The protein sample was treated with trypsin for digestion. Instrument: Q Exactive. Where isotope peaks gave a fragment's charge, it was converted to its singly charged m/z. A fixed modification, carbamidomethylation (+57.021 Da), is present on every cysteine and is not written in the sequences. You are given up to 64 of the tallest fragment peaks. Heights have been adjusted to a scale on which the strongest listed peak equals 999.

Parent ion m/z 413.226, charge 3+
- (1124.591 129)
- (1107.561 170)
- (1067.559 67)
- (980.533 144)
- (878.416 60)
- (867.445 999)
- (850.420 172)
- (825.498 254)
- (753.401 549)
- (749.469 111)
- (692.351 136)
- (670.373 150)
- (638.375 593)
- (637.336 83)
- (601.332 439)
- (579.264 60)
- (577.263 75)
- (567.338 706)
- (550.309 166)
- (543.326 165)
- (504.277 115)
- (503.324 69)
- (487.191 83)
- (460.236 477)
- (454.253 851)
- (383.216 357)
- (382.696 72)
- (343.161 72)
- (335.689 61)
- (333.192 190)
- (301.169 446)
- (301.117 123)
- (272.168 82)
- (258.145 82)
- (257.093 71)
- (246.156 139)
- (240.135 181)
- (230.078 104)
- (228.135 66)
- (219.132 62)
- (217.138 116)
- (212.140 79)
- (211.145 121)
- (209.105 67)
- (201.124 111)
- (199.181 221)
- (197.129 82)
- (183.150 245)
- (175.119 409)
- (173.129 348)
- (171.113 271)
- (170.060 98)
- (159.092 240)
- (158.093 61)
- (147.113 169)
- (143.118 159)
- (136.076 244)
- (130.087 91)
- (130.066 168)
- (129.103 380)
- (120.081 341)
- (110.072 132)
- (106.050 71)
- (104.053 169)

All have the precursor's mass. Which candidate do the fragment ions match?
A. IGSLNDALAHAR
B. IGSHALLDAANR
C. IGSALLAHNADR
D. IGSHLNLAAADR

Best fit: A
Tally of matched b and y ions: 13 for A, 6 for B, 6 for C and 6 for D.

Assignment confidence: 0.99
What each peak is:
m/z 175.119: y1
m/z 246.156: y2
m/z 383.216: y3
m/z 454.253: y4
m/z 567.338: y5
m/z 638.375: y6
m/z 753.401: y7
m/z 867.445: y8
m/z 980.533: y9
m/z 1067.559: y10
m/z 1124.591: y11
m/z 171.113: b2
m/z 258.145: b3
m/z 158.093: y1-NH3
m/z 550.309: y5-NH3
m/z 850.420: y8-NH3
m/z 1107.561: y11-NH3
m/z 240.135: b3-H2O
m/z 143.118: a2
m/z 173.129: int. SL-CO
m/z 201.124: int. SL
m/z 209.105: int. AH
m/z 228.135: int. LN
m/z 230.078: int. ND
m/z 301.117: int. NDA
m/z 343.161: int. LND
m/z 110.072: immonium H